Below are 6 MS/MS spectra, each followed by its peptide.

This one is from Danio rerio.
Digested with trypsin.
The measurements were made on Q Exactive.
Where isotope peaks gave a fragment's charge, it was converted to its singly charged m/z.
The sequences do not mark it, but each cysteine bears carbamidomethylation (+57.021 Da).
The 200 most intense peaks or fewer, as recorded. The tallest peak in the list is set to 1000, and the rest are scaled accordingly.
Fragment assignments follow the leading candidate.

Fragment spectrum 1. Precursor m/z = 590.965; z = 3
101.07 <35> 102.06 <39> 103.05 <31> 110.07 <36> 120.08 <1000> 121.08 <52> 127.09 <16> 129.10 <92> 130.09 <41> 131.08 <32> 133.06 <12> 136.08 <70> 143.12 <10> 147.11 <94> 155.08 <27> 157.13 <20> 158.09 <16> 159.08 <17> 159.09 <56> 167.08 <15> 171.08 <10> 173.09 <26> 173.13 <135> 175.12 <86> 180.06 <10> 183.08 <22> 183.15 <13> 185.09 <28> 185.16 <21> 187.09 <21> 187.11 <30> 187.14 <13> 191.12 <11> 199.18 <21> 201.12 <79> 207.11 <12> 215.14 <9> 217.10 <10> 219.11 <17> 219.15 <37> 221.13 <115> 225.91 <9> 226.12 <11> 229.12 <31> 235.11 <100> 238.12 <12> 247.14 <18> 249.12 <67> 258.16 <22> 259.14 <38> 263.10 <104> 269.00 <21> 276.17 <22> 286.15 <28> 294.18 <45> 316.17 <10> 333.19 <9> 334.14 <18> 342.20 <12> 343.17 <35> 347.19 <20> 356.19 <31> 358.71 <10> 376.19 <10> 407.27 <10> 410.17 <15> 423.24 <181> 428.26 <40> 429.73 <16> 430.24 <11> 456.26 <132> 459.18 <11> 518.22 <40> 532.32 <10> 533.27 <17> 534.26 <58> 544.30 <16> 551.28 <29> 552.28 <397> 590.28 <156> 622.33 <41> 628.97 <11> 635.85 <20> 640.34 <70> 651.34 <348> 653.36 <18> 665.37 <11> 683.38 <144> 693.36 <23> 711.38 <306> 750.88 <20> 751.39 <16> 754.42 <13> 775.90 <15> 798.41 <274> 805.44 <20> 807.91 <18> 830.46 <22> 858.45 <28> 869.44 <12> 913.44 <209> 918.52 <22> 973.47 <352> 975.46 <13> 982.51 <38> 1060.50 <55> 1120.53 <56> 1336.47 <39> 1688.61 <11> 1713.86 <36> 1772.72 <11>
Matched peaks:
175.12	y1
276.17	y2
423.24	y3
552.28	y4
651.34	y5
798.41	y6
913.44	y7
1060.50	y8
1713.86	y14
343.17	b3
456.26	b4
640.34	b6
711.38	b7
356.19	b7^2+
858.45	b8
429.73	b8^2+
973.47	b9
158.09	y1-NH3
259.14	y2-NH3
622.33	b6-H2O
693.36	b7-H2O
347.19	b7-H2O^2+
428.26	a4
683.38	a7
830.46	a8
131.08	SA-CO internal
159.08	SA internal
167.08	PS-H2O internal
185.09	PS internal
191.12	AF-CO internal
201.12	VE-CO internal
219.11	AF internal
219.15	FV-CO internal
221.13	FT-CO internal
229.12	VE internal
235.11	FD-CO internal
247.14	FV internal
249.12	FT internal
263.10	FD internal
286.15	RE internal
334.14	AFD internal
376.19	FVE internal
410.17	FDF internal
518.22	PSAFD internal
102.06	imm(E)
120.08	imm(F)
121.08	imm(F) iso1
Proposed sequence: GREIPSAFDFVEFTR
ID confidence: 99%
PTMs: none | Explained intensity: 73% | Observed mass: 1769.873 Da

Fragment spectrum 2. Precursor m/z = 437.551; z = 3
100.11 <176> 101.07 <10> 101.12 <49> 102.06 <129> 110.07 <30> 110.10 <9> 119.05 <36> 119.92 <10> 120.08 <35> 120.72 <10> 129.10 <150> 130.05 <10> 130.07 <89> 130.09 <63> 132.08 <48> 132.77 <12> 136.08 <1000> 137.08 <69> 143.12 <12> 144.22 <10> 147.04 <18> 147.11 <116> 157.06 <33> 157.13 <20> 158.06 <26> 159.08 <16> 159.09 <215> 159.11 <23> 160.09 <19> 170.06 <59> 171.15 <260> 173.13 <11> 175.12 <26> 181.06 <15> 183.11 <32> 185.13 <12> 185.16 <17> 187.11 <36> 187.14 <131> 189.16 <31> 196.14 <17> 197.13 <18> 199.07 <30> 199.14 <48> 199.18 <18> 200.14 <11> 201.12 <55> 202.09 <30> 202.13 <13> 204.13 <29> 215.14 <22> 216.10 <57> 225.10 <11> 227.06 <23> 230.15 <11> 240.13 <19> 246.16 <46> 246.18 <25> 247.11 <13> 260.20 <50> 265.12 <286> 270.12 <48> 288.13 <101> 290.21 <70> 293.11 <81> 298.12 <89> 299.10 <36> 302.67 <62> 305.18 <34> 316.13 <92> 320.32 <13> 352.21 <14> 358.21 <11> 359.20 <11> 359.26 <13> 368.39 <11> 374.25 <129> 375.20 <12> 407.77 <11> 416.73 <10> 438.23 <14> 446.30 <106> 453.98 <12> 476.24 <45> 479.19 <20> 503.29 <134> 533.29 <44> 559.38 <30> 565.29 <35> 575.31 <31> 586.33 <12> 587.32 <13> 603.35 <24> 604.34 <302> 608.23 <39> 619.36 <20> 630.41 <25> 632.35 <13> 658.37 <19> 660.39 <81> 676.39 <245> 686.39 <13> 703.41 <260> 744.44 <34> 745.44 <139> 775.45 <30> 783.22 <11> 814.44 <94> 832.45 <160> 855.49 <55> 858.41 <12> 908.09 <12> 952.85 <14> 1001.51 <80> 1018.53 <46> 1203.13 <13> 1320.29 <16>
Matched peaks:
147.11	y1
374.25	y3
503.29	y4
604.34	y5
302.67	y5^2+
703.41	y6
352.21	y6^2+
832.45	y7
416.73	y7^2+
1018.53	y8
293.11	b2
608.23	b4
129.10	y1-H2O
130.09	y1-NH3
586.33	y5-H2O
814.44	y7-H2O
1001.51	y8-NH3
565.29	y9-H2O^2+
265.12	a2
173.13	VT-CO internal
183.11	VT-H2O internal
201.12	VT internal
288.13	EW-CO internal
298.12	EW-H2O internal
316.13	EW internal
102.06	imm(E)
136.08	imm(Y)
159.09	imm(W)
137.08	imm(Y) iso1
160.09	imm(W) iso1
202.13	VT internal iso1
Proposed sequence: YEWEVTEARK
ID confidence: 99%
PTMs: none | Explained intensity: 56% | Observed mass: 1309.631 Da

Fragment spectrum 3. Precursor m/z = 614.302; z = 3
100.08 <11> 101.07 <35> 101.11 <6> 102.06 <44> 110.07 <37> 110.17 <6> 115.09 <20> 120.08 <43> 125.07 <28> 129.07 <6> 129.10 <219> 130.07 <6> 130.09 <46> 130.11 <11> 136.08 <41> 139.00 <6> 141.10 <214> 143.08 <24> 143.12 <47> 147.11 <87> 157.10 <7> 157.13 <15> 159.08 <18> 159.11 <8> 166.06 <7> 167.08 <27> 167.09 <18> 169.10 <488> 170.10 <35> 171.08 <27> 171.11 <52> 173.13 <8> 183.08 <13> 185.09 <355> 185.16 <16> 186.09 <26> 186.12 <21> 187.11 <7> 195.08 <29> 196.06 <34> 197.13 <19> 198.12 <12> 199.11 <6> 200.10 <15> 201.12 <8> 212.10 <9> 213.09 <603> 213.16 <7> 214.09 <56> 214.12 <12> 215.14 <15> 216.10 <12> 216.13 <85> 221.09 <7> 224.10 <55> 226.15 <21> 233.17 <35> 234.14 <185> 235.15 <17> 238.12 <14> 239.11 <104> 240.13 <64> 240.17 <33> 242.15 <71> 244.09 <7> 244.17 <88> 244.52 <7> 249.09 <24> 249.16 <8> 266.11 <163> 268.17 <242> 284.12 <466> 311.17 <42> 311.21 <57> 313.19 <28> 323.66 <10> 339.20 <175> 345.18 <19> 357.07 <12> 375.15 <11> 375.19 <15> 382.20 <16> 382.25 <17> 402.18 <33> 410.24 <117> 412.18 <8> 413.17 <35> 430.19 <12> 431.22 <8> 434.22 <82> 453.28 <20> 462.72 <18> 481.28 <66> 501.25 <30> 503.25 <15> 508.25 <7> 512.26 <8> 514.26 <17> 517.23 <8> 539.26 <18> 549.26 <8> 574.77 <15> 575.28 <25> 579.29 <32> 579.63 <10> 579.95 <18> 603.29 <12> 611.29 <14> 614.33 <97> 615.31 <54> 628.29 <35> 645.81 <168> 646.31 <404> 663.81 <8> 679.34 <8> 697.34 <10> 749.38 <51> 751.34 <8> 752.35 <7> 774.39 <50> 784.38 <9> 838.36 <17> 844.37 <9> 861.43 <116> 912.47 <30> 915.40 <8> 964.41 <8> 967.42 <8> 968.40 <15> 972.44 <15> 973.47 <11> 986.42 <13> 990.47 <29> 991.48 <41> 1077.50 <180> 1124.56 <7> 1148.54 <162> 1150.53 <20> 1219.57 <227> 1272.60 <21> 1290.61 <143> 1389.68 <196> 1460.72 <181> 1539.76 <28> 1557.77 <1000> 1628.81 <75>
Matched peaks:
147.11	y1
234.14	y2
434.22	y4
646.31	y6
323.66	y6^2+
774.39	y7
861.43	y8
431.22	y8^2+
990.47	y9
1077.50	y10
539.26	y10^2+
1148.54	y11
574.77	y11^2+
1219.57	y12
1290.61	y13
645.81	y13^2+
1389.68	y14
1460.72	y15
1557.77	y16
1628.81	y17
213.09	b2
284.12	b3
129.10	y1-H2O
130.09	y1-NH3
216.13	y2-H2O
345.18	y3-H2O
628.29	y6-H2O
1272.60	y13-H2O
1539.76	y16-H2O
195.08	b2-H2O
266.11	b3-H2O
185.09	a2
115.09	AA-CO internal
141.10	PA-CO internal
143.08	AA internal
143.12	AV-CO internal
159.08	AS internal
169.10	PA internal
171.11	AV internal
214.12	AAA internal
226.15	KP internal
240.13	APA internal
242.15	AVA internal
268.17	PAV internal
313.19	SKP internal
339.20	APAV internal
375.15	ASES internal
410.24	PAVAA internal
413.17	PDAE internal
481.28	PAVAAA internal
101.11	imm(K)
102.06	imm(E)
130.11	y1-H2O iso1
170.10	PA internal iso1
186.09	a2 iso1
214.09	b2 iso1
235.15	y2 iso1
Proposed sequence: DPAPAVAAASESKPDAESK
ID confidence: 99%
PTMs: none | Explained intensity: 80% | Observed mass: 1839.884 Da

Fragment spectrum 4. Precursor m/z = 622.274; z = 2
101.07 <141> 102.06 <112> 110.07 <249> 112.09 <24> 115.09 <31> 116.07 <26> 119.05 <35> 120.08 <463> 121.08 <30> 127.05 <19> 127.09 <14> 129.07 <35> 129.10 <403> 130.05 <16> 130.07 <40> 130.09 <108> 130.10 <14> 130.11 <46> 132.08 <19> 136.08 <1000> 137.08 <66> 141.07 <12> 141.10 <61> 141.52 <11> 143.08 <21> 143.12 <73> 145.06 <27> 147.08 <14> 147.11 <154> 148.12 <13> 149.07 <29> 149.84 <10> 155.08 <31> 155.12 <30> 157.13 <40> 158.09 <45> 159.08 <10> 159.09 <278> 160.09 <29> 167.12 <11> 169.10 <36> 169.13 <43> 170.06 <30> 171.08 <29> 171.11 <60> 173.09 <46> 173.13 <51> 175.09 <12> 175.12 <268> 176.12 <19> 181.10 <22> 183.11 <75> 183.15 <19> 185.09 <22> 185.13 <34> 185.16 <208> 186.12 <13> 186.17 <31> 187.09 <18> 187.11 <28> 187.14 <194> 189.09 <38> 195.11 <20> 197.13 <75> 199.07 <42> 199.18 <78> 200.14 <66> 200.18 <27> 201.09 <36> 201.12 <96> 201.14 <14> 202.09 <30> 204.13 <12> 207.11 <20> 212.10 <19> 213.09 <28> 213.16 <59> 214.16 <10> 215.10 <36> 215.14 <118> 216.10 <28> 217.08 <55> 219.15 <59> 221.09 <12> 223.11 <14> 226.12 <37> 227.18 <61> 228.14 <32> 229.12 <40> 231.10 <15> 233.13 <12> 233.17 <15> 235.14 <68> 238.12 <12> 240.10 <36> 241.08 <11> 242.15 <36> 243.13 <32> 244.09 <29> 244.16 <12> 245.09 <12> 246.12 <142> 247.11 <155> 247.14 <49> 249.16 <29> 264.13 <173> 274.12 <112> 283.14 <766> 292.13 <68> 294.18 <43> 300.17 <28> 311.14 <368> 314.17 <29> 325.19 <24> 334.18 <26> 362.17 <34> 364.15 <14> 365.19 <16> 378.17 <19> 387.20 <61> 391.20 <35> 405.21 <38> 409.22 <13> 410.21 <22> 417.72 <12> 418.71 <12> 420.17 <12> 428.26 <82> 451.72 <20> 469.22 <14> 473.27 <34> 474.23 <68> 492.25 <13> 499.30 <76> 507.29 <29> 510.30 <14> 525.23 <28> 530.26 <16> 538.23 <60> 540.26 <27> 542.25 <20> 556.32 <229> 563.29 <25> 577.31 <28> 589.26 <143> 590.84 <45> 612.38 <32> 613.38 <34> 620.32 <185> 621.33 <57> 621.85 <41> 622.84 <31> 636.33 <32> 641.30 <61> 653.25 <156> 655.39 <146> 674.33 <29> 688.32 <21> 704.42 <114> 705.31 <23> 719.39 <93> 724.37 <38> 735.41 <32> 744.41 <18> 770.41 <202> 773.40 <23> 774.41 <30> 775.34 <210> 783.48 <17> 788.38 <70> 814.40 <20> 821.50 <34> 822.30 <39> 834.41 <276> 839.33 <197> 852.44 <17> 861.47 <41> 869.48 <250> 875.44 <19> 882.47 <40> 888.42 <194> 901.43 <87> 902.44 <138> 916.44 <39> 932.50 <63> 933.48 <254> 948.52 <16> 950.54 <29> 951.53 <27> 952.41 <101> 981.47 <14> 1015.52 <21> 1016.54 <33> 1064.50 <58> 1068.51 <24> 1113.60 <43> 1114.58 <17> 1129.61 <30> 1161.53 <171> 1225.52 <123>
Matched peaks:
175.12	y1
391.20	y3
538.23	y4
653.25	y5
839.33	y6
420.17	y6^2+
952.41	y7
292.13	b2
405.21	b3
158.09	y1-NH3
474.23	y4-CH4SO
589.26	y5-CH4SO
775.34	y6-CH4SO
822.30	y6-NH3
888.42	y7-CH4SO
274.12	b2-H2O
387.20	b3-H2O
688.32	b5-H2O
101.07	a1
264.13	a2
102.06	imm(E)
112.09	imm(R-NH3)
136.08	imm(Y)
159.09	imm(W)
137.08	imm(Y) iso1
160.09	imm(W) iso1
176.12	y1 iso1
Proposed sequence: QYLWDM[Oxidation]SER
ID confidence: 99%
PTMs: oxidation on M6 | Explained intensity: 26% | Observed mass: 1242.533 Da

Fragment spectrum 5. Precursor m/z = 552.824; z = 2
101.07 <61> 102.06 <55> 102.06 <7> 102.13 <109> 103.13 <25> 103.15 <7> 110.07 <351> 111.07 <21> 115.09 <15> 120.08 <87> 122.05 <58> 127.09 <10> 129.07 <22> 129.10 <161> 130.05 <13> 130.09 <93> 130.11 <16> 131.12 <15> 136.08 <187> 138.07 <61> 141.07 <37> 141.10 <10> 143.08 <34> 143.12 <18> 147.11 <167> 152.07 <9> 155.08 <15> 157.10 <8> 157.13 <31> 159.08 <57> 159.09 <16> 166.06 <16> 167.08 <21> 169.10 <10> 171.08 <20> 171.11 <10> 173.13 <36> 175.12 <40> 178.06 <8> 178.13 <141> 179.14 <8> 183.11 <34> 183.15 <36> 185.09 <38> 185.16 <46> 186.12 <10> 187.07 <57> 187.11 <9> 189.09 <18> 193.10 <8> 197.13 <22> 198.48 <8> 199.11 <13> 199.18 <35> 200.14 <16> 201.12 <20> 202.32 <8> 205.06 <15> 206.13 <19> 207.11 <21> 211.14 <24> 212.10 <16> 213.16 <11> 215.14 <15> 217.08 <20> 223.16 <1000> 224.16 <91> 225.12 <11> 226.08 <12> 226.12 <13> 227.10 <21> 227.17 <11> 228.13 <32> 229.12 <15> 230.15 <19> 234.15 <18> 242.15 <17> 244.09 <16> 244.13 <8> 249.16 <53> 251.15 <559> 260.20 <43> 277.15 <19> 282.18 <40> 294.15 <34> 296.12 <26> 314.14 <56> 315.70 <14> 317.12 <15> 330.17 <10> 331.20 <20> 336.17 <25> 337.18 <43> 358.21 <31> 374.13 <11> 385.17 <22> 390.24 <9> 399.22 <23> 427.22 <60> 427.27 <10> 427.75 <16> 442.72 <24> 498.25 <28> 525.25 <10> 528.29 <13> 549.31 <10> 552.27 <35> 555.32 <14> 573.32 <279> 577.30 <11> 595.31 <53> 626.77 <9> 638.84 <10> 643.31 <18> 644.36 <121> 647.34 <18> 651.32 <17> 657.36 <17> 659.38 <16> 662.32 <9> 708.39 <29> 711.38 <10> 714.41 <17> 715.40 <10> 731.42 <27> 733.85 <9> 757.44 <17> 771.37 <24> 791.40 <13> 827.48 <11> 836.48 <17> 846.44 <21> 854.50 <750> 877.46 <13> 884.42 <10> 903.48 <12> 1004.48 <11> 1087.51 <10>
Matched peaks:
147.11	y1
260.20	y2
573.32	y5
644.36	y6
757.44	y7
854.50	y8
427.75	y8^2+
251.15	b2
129.10	y1-H2O
130.09	y1-NH3
555.32	y5-H2O
836.48	y8-H2O
223.16	a2
141.10	AP-CO internal
157.10	PS-CO internal
167.08	PS-H2O internal
169.10	AP internal
183.15	IP-CO internal
185.09	PS internal
189.09	SE-CO internal
211.14	IP internal
217.08	SE internal
282.18	PIA internal
296.12	PSE-H2O internal
314.14	PSE internal
385.17	APSE internal
427.22	PSEI internal
595.31	PIAPSE internal
102.06	imm(E)
110.07	imm(H)
111.07	imm(H) iso1
130.11	y1-H2O iso1
224.16	a2 iso1
Proposed sequence: HIPIAPSEIK
ID confidence: 99%
PTMs: none | Explained intensity: 62% | Observed mass: 1103.633 Da

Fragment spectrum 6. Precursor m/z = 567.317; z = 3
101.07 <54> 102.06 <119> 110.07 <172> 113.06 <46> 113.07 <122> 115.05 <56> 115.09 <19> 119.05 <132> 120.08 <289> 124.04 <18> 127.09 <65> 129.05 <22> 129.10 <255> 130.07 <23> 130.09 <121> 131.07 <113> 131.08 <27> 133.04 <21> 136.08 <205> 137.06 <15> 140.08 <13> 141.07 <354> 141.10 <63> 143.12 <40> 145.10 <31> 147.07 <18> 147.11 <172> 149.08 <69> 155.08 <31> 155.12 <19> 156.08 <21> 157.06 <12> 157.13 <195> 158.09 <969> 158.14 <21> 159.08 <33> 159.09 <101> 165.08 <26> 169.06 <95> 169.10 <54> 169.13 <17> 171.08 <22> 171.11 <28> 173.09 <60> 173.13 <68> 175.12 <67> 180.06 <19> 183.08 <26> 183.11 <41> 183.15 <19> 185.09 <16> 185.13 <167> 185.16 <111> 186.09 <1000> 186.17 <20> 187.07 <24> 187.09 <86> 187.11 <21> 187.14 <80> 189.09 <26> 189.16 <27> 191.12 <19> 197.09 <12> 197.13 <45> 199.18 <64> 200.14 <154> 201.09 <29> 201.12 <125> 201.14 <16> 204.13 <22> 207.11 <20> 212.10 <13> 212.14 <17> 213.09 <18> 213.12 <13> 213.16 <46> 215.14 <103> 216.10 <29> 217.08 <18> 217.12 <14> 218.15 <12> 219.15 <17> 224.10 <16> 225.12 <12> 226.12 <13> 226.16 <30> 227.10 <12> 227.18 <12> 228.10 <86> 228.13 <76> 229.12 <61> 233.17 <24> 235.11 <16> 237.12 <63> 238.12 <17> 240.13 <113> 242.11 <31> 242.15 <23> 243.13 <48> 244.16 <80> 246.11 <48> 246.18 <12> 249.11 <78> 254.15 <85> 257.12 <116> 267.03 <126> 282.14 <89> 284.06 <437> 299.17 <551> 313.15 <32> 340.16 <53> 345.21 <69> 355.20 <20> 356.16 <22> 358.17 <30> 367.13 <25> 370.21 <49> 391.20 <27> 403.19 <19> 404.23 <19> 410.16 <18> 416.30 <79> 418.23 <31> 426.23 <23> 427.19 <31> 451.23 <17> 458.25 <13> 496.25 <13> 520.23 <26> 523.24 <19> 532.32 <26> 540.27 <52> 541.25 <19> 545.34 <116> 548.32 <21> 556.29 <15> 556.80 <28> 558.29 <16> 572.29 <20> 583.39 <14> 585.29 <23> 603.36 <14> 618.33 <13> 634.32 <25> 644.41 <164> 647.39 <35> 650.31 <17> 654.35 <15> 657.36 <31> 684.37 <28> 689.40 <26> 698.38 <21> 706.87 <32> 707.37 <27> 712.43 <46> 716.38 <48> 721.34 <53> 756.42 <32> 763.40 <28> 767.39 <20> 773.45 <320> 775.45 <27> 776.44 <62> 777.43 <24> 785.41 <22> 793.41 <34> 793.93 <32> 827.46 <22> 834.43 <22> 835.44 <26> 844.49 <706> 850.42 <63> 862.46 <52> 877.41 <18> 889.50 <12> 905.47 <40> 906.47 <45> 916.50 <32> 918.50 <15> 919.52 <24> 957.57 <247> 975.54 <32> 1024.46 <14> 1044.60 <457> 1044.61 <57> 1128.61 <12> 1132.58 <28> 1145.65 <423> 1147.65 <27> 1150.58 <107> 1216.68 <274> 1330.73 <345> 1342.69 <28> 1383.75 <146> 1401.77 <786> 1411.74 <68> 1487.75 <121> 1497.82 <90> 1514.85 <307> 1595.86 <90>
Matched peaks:
147.11	y1
416.30	y3
545.34	y4
644.41	y5
773.45	y6
844.49	y7
957.57	y8
1044.60	y9
1145.65	y10
1216.68	y11
1330.73	y12
1401.77	y13
1514.85	y14
186.09	b2
299.17	b3
370.21	b4
129.10	y1-H2O
130.09	y1-NH3
200.14	y3-NH3^2+
756.42	y6-NH3
827.46	y7-NH3
657.36	y12-NH3^2+
1383.75	y13-H2O
1497.82	y14-NH3
169.06	b2-NH3
282.14	b3-NH3
158.09	a2
145.10	AT-CO internal
155.08	AT-H2O internal
157.13	AI-CO internal
171.08	TS-H2O internal
173.09	AT internal
173.13	SL-CO internal
183.08	AE-H2O internal
183.11	SL-H2O internal
185.13	AI internal
189.09	TS internal
201.09	AE internal
201.12	SL internal
229.12	EV internal
257.12	ANA internal
358.17	ANAT internal
102.06	imm(E)
158.14	AI-CO internal iso1
159.09	a2 iso1
187.09	b2 iso1
Proposed sequence: NAIANATSLAEVERLK
ID confidence: 99%
PTMs: none | Explained intensity: 58% | Observed mass: 1698.929 Da